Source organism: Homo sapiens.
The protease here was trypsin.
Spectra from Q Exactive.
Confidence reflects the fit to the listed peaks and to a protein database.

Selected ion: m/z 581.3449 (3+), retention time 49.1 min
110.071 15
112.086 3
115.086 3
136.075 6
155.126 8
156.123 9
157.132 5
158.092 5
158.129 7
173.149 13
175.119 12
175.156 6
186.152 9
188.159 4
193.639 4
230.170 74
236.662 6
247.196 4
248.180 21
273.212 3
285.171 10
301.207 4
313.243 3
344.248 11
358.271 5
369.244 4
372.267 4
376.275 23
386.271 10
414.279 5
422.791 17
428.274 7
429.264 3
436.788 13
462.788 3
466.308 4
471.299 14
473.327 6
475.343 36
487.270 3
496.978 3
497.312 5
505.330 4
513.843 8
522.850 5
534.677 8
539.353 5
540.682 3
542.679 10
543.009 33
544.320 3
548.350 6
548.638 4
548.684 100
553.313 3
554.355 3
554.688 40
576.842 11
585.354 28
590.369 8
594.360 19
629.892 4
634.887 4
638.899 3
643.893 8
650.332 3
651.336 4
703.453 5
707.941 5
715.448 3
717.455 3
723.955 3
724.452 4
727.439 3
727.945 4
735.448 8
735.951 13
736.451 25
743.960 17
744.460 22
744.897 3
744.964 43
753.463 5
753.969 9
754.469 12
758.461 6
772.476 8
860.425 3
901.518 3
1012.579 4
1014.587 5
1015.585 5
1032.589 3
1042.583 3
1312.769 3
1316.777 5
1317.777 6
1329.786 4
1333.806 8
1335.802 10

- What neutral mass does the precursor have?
  1741.013 Da; that is (m/z − 1.00728) times 3.

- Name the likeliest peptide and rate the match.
  1. (tmt)-RK(tmt)ES(ph)IDVK(tmt) (99%)

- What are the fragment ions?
  m/z 112.086: imm(R-NH3)
m/z 193.639: b1++
m/z 230.170: intact tag
m/z 372.267: b2++
m/z 376.275: y1
m/z 386.271: b1
m/z 428.274: b3-NH3++
m/z 436.788: b3++
m/z 471.299: b4-H3PO4++
m/z 475.343: y2
m/z 548.684: precursor-H3PO4+++
m/z 585.354: b6-H3PO4++
m/z 590.369: y3
m/z 629.892: y7-H3PO4++
m/z 634.887: b7-H3PO4++
m/z 703.453: y4
m/z 772.476: y5-H3PO4
m/z 901.518: y6-H3PO4